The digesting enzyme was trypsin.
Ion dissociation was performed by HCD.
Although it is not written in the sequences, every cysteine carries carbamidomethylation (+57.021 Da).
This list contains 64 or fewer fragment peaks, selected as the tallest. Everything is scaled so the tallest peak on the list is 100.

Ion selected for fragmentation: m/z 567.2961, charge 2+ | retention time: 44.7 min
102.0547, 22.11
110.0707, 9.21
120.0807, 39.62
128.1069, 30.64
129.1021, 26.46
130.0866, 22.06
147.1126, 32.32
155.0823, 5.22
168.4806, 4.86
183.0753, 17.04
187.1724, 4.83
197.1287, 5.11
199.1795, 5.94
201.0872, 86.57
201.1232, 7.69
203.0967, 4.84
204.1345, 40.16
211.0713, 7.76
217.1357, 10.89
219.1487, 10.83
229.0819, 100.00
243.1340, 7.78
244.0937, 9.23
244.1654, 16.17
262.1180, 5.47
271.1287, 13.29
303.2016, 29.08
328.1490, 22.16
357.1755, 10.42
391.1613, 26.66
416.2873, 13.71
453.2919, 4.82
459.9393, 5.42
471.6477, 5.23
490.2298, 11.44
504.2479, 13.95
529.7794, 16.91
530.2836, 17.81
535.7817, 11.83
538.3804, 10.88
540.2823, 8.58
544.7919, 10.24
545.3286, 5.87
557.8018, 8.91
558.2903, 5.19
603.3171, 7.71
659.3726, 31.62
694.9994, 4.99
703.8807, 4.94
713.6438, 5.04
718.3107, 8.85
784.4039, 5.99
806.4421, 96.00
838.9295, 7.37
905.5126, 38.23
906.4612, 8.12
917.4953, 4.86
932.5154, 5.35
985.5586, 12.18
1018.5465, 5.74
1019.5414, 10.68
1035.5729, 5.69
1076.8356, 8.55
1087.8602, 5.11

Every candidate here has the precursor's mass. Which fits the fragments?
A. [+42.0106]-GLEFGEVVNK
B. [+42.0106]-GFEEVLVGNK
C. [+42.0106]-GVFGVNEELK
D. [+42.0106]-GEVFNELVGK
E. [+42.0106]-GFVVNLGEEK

The peptide is [+42.0106]-GEVFNELVGK (D). Matched ions (b and y): 1 for A, 1 for B, 1 for C, 11 for D and 1 for E.

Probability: 0.99
Peak labels: Imm-E at 102.0547 | Imm-F at 120.0807 | y1-H2O at 129.1021 | y1-NH3 at 130.0866 | y1 at 147.1126 | a2 at 201.0872 | y2 at 204.1345 | b2-H2O at 211.0713 | b2 at 229.0819 | int. EL at 243.1340 | int. NE at 244.0937 | int. FN at 262.1180 | y3 at 303.2016 | b3 at 328.1490 | int. NEL at 357.1755 | int. FNE at 391.1613 | y4 at 416.2873 | int. EVFN at 490.2298 | int. FNEL at 504.2479 | y5 at 545.3286 | precursor-H2O^2 at 558.2903 | y6 at 659.3726 | b6 at 718.3107 | y7 at 806.4421 | y8 at 905.5126